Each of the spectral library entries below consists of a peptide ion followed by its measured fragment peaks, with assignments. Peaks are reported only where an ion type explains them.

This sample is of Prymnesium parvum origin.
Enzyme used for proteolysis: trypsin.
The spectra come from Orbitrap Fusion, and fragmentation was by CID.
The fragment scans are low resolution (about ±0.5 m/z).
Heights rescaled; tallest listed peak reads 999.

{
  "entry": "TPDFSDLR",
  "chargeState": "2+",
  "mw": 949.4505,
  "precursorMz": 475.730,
  "msms": [[171.12, 73, "a2"], [175.15, 43, "y1"], [199.08, 81, "b2"], [288.27, 999, "y2"], [314.20, 50, "b3"], [425.22, 199, "y7^2"], [466.74, 400, "precursor-H2O^2"], [490.24, 111, "y4"], [530.35, 43, "b5-H2O"], [548.27, 103, "b5"], [637.32, 75, "y5"], [645.26, 45, "b6-H2O"], [663.28, 627, "b6"], [664.20, 237, "b6 13C"], [752.40, 222, "y6"], [753.41, 109, "y6 13C"]]
}
Confidence in the match: 0.99